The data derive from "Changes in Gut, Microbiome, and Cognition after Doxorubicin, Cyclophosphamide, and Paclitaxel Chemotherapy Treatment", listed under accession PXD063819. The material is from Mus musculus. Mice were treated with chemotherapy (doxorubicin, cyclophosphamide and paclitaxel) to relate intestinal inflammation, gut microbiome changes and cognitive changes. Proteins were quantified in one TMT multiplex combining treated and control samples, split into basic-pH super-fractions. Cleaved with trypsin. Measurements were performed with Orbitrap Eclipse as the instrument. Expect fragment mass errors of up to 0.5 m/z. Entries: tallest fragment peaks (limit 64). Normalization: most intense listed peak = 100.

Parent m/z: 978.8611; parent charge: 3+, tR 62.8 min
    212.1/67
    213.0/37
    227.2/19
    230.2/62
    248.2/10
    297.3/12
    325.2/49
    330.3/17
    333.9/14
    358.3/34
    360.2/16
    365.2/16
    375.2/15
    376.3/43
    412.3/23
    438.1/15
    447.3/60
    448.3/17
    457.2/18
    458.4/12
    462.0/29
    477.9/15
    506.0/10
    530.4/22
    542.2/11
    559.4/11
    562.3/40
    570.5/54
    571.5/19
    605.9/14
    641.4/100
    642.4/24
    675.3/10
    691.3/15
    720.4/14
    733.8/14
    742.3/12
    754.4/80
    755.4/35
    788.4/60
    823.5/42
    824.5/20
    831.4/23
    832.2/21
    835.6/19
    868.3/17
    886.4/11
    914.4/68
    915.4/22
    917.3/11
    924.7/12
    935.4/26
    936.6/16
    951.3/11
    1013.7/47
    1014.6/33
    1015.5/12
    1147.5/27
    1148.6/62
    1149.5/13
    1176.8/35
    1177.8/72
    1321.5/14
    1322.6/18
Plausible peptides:
1. [+229.1629]-QVLALC[+57.0215]VYPNLLSSPDFPEDAK[+229.1629] (very strong, 99%)
Chemical formula: C128[13C]8H214N28[15N]2O39S; Mass error: +0.0 ppm; Source protein: Alanine aminotransferase 1 (Gpt, Q8QZR5); Residues: 84-105; Protein's organism: Mus musculus; Measured neutral mass: 2933.561 Da; Order taken from the database: Q1-V2, N10-L12, P15-D16
What each peak is:
    212.1/67 (?)
    213.0/37 (?)
    227.2/19 (?)
    230.2/62 (?)
    248.2/10 (?)
    297.3/12 (?)
    325.2/49 (?)
    330.3/17 (a1+)
    333.9/14 (?)
    358.3/34 (b1+ or y1-H2O+)
    360.2/16 (?)
    365.2/16 (?)
    375.2/15 (?)
    376.3/43 (y1+)
    412.3/23 (?)
    438.1/15 (?)
    447.3/60 (y2+)
    448.3/17 (y2+ iso1)
    457.2/18 (b2+)
    458.4/12 (?)
    462.0/29 (?)
    477.9/15 (?)
    506.0/10 (?)
    530.4/22 (?)
    542.2/11 (?)
    559.4/11 (?)
    562.3/40 (y3+)
    570.5/54 (b3+)
    571.5/19 (b3+ iso1)
    605.9/14 (?)
    641.4/100 (b4+)
    642.4/24 (b4+ iso1)
    675.3/10 (?)
    691.3/15 (y4+)
    720.4/14 (?)
    733.8/14 (?)
    742.3/12 (?)
    754.4/80 (b5+)
    755.4/35 (b5+ iso1)
    788.4/60 (y5+)
    823.5/42 (?)
    824.5/20 (?)
    831.4/23 (y13++)
    832.2/21 (?)
    835.6/19 (?)
    868.3/17 (?)
    886.4/11 (?)
    914.4/68 (b6+)
    915.4/22 (b6+ iso1)
    917.3/11 (?)
    924.7/12 (?)
    935.4/26 (y6+)
    936.6/16 (?)
    951.3/11 (?)
    1013.7/47 (b7+)
    1014.6/33 (b7+ iso1)
    1015.5/12 (?)
    1147.5/27 (y8+)
    1148.6/62 (?)
    1149.5/13 (?)
    1176.8/35 (b8+)
    1177.8/72 (?)
    1321.5/14 (y10+)
    1322.6/18 (?)